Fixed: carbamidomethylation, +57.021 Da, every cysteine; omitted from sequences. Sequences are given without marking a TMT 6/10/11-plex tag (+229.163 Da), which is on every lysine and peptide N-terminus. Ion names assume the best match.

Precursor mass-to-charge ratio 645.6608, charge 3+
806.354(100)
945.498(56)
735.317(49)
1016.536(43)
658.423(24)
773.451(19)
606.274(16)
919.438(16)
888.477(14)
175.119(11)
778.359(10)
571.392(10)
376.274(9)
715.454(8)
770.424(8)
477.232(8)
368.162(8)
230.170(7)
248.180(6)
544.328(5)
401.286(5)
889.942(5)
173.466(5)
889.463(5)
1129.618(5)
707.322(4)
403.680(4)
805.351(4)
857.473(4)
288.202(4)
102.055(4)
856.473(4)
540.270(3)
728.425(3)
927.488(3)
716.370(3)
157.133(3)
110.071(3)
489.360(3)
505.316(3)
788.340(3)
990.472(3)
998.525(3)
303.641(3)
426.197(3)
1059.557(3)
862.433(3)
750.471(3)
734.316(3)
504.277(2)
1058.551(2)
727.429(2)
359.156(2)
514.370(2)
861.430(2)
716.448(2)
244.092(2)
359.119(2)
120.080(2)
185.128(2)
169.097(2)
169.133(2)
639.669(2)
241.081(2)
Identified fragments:
ion	m/z
b5	806.35
y9	945.50
b4	735.32
y10	1016.54
y6	658.42
y7	773.45
b3	606.27
b6	919.44
y8	888.48
y1	175.12
a5	778.36
y5	571.39
b2	477.23
whole tag	230.17
y3	401.29
y11	1129.62
a4	707.32
y2	288.20
imm(E)	102.06
y9-H2O	927.49
AI-CO internal	157.13
b5-H2O	788.34
b7	990.47
y10-H2O	998.53
y4	514.37
AGD internal	244.09
AGDN[Deamidated] internal	359.12
AI internal	185.13
Proposed sequence: SCEEAIAGDN[Deamidated]SGLLLR (99%)
Molecular formula: C77[13C]4H136N21[15N]O30S
Calculated mass: 1933.9618 Da
Share of listed intensity explained: 76%
Source protein: Elongation factor Tu (CTHT_0065730, G0SGB5)
Residues: 310-325
Observed mass: 1933.961 Da
Order not fixed by the main ion series: S1-C2

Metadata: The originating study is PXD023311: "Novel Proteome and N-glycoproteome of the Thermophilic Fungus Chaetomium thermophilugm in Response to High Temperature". Source species: Thermochaetoides thermophila. The protease here was trypsin. The spectra come from Q Exactive Plus, and fragmentation was by HCD.